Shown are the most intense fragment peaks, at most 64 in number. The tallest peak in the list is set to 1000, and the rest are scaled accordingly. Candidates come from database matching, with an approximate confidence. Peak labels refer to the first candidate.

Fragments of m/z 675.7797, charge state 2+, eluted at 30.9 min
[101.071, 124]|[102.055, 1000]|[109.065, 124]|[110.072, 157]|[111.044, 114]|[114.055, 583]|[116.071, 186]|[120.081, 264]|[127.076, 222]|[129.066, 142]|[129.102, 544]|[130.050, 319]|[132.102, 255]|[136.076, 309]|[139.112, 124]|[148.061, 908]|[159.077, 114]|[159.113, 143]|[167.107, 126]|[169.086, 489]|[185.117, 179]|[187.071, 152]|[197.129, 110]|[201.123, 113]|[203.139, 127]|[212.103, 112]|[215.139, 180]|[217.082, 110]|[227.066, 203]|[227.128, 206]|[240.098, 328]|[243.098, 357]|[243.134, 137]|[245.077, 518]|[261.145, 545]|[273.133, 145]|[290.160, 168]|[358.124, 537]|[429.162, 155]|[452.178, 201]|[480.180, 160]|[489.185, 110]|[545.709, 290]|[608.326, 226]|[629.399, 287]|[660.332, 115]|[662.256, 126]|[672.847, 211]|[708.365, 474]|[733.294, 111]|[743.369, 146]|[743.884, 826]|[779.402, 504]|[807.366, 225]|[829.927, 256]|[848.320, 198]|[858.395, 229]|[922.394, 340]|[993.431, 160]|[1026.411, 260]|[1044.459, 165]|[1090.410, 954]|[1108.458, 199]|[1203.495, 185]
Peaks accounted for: 102.055 (imm(E)), 114.055 (b_1), 130.050 (y_1-H2O), 148.061 (y_1), 243.098 (b_2), 243.134 (y_2-H2O), 261.145 (y_2), 358.124 (b_3), 429.162 (b_4), 545.709 (b_9^2+), 660.332 (y_5), 743.369 (y_6-CH4SO), 807.366 (y_6), 858.395 (y_7-CH4SO), 922.394 (y_7), 993.431 (y_8), 1026.411 (b_9-CH4SO), 1044.459 (y_9-CH4SO), 1090.410 (b_9), 1108.458 (y_9), 1203.495 (b_10)
Call: [+42.0106]-AEDADM[+15.9949]RNELE, probability 99%
Calculated monoisotopic mass: 1349.5405 Da
Error: +3.2 ppm
Share of listed intensity explained: 44%
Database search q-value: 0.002
Protein: Synaptosomal-associated protein 25 (Snap25, P60879)
Protein positions: 2-12
Stretches of unproven order: R7-E9

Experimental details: Species sampled: Mus musculus. Experimental condition: material: brain; strain: C57BL/KS; genotype: Lepr db/+; health: lean control; time: age 15 weeks. No protease step here; the peptides were measured undigested. Ions fragmented via HCD.